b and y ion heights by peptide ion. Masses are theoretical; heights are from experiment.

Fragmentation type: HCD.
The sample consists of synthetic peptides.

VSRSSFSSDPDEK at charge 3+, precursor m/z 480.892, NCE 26
```text
147.113: 3.0 = y1
187.108: 2.0 = b2
244.621: 11.0 = y4++
259.140: 2.0 = b5++
276.155: 24.0 = y2
302.135: 3.0 = y5++
332.674: 2.0 = b6++
343.209: 2.0 = b3
345.651: 2.0 = y6++
376.190: 8.0 = b7++
389.167: 5.0 = y7++
391.182: 4.0 = y3
419.706: 1.0 = b8++
430.241: 3.0 = b4
462.701: 1.0 = y8++
477.220: 8.0 = b9++
488.235: 100.0 = y4
517.273: 23.0 = b5
603.262: 21.0 = y5
627.784: 4.0 = y11++
664.341: 40.0 = b6
671.299: 35.0 = y12++
690.294: 41.0 = y6
751.373: 12.0 = b7
777.326: 38.0 = y7
838.405: 3.0 = b8
924.395: 2.0 = y8
953.432: 7.0 = b9
```

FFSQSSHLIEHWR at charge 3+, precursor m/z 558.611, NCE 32
```text
175.119: 14.0 = y1
295.144: 13.0 = b2
361.198: 7.0 = y2
382.176: 2.0 = b3
427.238: 2.0 = y6++
495.767: 9.0 = y7++
498.257: 14.0 = y3
510.235: 3.0 = b4
539.283: 8.0 = y8++
582.799: 14.0 = y9++
627.300: 18.0 = y4
646.828: 6.0 = y10++
690.344: 100.0 = y11++
740.384: 22.0 = y5
763.879: 27.0 = y12++
853.468: 16.0 = y6
990.527: 6.0 = y7
1077.559: 4.0 = y8
1164.591: 7.0 = y9
```

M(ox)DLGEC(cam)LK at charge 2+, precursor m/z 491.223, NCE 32
```text
147.113: 14.0 = y1
260.197: 8.0 = y2
263.070: 38.0 = b2
360.191: 2.0 = y6++
376.154: 17.0 = b3
420.228: 20.0 = y3
549.270: 10.0 = y4
606.292: 100.0 = y5
719.376: 36.0 = y6
834.403: 19.0 = y7
```

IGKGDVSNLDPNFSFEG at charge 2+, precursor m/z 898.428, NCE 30
```text
171.113: 4.0 = b2
205.082: 20.0 = y2
299.208: 7.0 = b3
352.150: 22.0 = y3
471.256: 13.0 = b5
500.259: 6.0 = b10++
570.325: 23.0 = b6
605.807: 10.0 = b12++
657.357: 13.0 = b7
679.341: 13.0 = b13++
722.857: 9.0 = b14++
771.400: 16.0 = b8
797.346: 35.0 = y7
884.484: 27.0 = b9
999.511: 100.0 = b10
1210.606: 15.0 = b12
1357.675: 12.0 = b13
1444.707: 9.0 = b14
```